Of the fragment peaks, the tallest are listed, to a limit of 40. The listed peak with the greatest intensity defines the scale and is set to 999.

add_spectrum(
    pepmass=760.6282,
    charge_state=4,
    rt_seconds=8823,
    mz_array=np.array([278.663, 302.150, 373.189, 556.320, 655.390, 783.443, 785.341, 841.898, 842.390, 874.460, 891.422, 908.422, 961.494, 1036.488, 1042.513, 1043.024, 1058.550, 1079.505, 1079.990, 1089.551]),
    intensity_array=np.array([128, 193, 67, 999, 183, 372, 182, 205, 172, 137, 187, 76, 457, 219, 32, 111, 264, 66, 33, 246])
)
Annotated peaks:
556.32  y_5
278.66  y_5²⁺
655.39  y_6
783.44  y_7
785.34  b_14²⁺
841.90  b_15²⁺
891.42  b_16²⁺
1079.51  b_19²⁺
Candidate peptides:
- VEDKLGQHASDTC(cam)QIVFDNVQVPVANR [strong]
Error: -1.4 ppm
Share of listed intensity explained: 54%
Backbone bonds with an ion: 7 of 26
Protein: 3-sulfinopropanoyl-CoA desulfinase (acd, Q88KS3)
Protein positions: 196-222
Protein's organism: Pseudomonas putida
Observed mass: 3038.484 Da
Residues whose order the peaks leave open: V1-Q14, F17-N19, P23-R27

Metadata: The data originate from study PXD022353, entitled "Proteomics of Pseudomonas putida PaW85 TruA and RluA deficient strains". Sample source (organism): Pseudomonas putida KT2440. enzyme=trypsin. Measured on LTQ Orbitrap XL.